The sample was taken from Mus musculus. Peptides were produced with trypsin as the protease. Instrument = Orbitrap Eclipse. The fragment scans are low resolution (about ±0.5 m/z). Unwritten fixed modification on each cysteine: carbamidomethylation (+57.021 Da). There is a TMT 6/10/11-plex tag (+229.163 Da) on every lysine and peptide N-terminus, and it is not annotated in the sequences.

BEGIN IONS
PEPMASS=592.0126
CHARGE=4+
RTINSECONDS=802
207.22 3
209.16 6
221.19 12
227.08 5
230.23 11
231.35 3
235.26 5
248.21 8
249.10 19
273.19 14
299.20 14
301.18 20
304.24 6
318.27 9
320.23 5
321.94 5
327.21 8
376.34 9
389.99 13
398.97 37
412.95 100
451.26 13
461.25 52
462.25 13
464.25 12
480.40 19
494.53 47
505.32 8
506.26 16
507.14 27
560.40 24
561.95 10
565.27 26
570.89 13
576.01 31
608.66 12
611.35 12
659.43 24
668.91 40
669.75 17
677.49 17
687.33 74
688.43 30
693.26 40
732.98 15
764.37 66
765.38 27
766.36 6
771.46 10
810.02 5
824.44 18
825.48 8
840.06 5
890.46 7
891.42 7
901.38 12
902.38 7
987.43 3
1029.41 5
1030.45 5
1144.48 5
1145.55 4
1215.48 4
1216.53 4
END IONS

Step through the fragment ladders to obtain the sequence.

At charge 4+, a precursor m/z of 592.0126 gives a neutral mass of 2364.021 Da.

y ions, from the C-terminus, starting at water plus a proton (19.018):
y2 304.24: +285.22 = a mass that would fit E + R, or V + W
y3 464.25: +160.01 = C(+57.02)
y4 565.27: +101.02 = T
y5 693.26: +127.99 = Q
y6 764.37: +71.11 = A
y7 901.38: +137.01 = H
y8 1029.41: +128.03 = Q
y9 1144.48: +115.07 = D
y10 1215.48: +71.00 = A
Last y -> MH+ (whole peptide): 1149.55 = an unassigned stretch

In the b series, reading runs from the N-terminus and begins at a proton (1.007):
b1 301.18: +300.17 = A with the terminal +229.16
b2 461.25: +160.07 = C(+57.02)
b4 687.33: +226.08 = a mass that would fit E + P, or L/I + L/I
b5 824.44: +137.11 = H
b6 987.43: +162.99 = Y

The complement of y 1215.48 lies 163.13 from b 987.43: Y

From these steps alone: AC{226.08}HYYADQHAQTC{285.22}.

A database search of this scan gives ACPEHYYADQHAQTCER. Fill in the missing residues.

PE weighs 226.095, for the gap of 226.08.
ER weighs 285.144, for the gap of 285.22.
Calculated mass 2364.021 Da; observed 2364.021 Da.

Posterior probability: 0.99
Annotated peaks: 304.24 = y2, 464.25 = y3, 565.27 = y4, 693.26 = y5, 764.37 = y6, 901.38 = y7, 451.26 = y7^2, 1029.41 = y8, 1144.48 = y9, 1215.48 = y10, 608.66 = y10^2, 771.46 = y12^2, 840.06 = y13^2, 560.40 = y13^3, 301.18 = b1, 461.25 = b2, 687.33 = b4, 824.44 = b5, 412.95 = b5^2, 987.43 = b6, 494.53 = b6^2, 576.01 = b7^2, 611.35 = b8^2, 668.91 = b9^2, 732.98 = b10^2, 506.26 = y8-H2O^2, 273.19 = a1, 462.25 = b2+i, 688.43 = b4+i, 765.38 = y6+i, 825.48 = b5+i, 902.38 = y7+i, 1145.55 = y9+i, 1216.53 = y10+i